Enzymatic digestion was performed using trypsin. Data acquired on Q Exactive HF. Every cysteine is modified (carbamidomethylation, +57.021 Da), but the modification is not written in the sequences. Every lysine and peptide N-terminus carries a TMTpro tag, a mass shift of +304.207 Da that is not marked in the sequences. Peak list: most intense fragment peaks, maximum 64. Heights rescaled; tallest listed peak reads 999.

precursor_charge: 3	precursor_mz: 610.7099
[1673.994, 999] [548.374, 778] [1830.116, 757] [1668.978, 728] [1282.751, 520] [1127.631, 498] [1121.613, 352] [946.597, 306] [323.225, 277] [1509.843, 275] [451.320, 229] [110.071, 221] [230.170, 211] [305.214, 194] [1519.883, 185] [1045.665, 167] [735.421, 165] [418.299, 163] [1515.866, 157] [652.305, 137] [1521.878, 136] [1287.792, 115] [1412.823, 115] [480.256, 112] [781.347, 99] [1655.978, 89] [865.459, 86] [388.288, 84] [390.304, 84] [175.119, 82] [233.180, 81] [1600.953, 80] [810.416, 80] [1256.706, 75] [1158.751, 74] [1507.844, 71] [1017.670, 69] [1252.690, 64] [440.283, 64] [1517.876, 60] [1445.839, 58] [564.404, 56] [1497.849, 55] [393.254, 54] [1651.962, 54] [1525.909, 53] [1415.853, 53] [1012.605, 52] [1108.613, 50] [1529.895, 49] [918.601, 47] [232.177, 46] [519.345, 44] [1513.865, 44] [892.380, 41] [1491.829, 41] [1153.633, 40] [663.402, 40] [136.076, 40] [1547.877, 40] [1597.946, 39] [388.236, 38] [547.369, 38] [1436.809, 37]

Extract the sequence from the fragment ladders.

The precursor m/z of 610.7099 at charge 3+ translates to a neutral mass of 1829.108 Da.

y ladder, read from the C-terminal end, beginning with water plus a proton (19.018):
y1 451.320: +432.302 = K(+304.21)
y2 548.374: +97.054 = P
y3 663.402: +115.028 = D
y ion 1412.823: +749.421 = a gap (residues unknown)
From the final y ion to the full peptide (MH+): 417.29 = L/I with the terminal +304.21

b series, N-terminal end first, starting from the mass of a proton (1.007):
b1 418.299: +417.292 = L/I with the terminal +304.21
b2 519.345: +101.046 = T
b4 735.421: +216.076 = a mass that would fit D + T, or E + S
b6 1282.751: +547.330 = a mass that would fit D + K(+304.21)
Between the last b ion and the whole peptide (MH+ - H2O): 529.35 = a mass that would fit K(+304.21) + P

Between the cleavages of b 735.421 and y 663.402, by the precursor mass: 432.30 = K(+304.21)

Combined: LT{216.076}KDPK. These steps give only the mass of each gap. Leu and Ile weigh the same, so both are written L.

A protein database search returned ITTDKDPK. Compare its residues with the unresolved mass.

216.076: TD, 216.075 by calculation
Total: 1829.108 Da calculated, 1829.108 Da from the precursor.

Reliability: 0.99
Ion assignments: 305.21 [cleaved tag], 390.30 [a1], 418.30 [b1], 451.32 [y1], 519.35 [b2], 548.37 [y2], 663.40 [y3], 735.42 [b4], 1282.75 [b6], 1412.82 [y7], 1830.12 [parent]